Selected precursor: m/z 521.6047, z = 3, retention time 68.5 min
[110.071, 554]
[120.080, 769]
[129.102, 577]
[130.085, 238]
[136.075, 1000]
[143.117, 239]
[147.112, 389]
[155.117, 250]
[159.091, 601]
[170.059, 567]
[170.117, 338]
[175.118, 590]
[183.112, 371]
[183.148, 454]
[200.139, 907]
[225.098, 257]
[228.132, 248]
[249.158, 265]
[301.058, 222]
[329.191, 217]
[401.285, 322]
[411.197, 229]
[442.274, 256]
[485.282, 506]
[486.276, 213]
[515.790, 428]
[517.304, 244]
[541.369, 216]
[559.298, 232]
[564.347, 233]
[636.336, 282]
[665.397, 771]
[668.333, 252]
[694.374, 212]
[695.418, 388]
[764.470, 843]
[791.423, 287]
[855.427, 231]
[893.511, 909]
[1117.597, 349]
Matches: {"NLAM(ox)SHEVTYLLR": "99%"}
Formula: C68H111N19O21S
Explained intensity: 50%
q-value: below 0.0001
From protein: HUGT (MEDL_42538, A0A8S3T7P7)
Organism: Mytilus edulis
Order taken from the database: N1-L2, A3-M4
Fragment annotation: 175.12: y1, 401.29: y3, 564.35: y4, 665.40: y5, 764.47: y6, 893.51: y7, 515.79: y8++, 1117.60: y9, 559.30: y9++, 668.33: y11++, 228.13: b2, 636.34: y11-CH4SO++, 200.14: a2, 225.10: internal SH, 110.07: H immonium, 136.08: Y immonium

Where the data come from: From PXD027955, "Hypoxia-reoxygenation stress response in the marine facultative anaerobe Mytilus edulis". Taxon: Mytilus edulis. Sample details: material: digestive gland mitochondria; extract: phosphoprotein enrichment; treatment: normoxic control. Proteolysis: trypsin. Spectra were acquired on Q Exactive.